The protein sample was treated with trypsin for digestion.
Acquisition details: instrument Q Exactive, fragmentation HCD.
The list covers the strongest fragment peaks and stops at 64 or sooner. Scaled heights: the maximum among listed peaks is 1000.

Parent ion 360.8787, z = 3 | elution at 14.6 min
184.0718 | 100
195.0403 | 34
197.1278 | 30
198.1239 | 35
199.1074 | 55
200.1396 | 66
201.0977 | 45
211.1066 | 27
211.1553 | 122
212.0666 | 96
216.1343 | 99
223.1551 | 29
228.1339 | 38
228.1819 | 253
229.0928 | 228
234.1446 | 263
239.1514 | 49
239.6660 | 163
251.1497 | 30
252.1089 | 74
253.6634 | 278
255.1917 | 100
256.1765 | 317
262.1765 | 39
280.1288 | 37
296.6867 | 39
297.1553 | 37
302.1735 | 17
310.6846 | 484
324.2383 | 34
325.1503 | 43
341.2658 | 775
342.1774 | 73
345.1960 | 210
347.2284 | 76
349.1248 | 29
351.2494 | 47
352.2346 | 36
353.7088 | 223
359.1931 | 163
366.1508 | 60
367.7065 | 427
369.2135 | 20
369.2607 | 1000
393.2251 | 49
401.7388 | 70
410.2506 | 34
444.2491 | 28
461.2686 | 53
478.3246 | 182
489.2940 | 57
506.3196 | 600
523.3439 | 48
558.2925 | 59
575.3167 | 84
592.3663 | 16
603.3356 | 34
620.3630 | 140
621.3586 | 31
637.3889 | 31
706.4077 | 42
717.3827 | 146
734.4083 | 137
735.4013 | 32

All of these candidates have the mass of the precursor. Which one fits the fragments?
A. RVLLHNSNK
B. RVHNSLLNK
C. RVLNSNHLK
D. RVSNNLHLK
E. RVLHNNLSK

RVLHNNLSK (E). Matched b and y ions by option: 2 for A, 1 for B, 2 for C, 1 for D and 12 for E.

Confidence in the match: 90%
Fragment annotation:
m/z 200.1396: int. NL-CO
m/z 201.0977: int. NN-CO
m/z 216.1343: y2-H2O
m/z 223.1551: int. LH-CO
m/z 228.1339: int. NL
m/z 228.1819: a2
m/z 229.0928: int. NN
m/z 234.1446: y2
m/z 239.1514: b2-NH3
m/z 251.1497: int. LH
m/z 252.1089: int. HN
m/z 253.6634: b4^2
m/z 256.1765: b2
m/z 302.1735: b5-NH3^2
m/z 310.6846: b5^2
m/z 341.2658: a3
m/z 342.1774: int. NNL
m/z 347.2284: y3
m/z 351.2494: b3-H2O
m/z 352.2346: b3-NH3
m/z 359.1931: b6-NH3^2
m/z 366.1508: int. HNN
m/z 367.7065: b6^2
m/z 369.2607: b3
m/z 444.2491: y4-NH3
m/z 461.2686: y4
m/z 478.3246: a4
m/z 489.2940: b4-NH3
m/z 506.3196: b4
m/z 558.2925: y5-NH3
m/z 575.3167: y5
m/z 592.3663: a5
m/z 603.3356: b5-NH3
m/z 620.3630: b5
m/z 706.4077: a6
m/z 717.3827: b6-NH3
m/z 734.4083: b6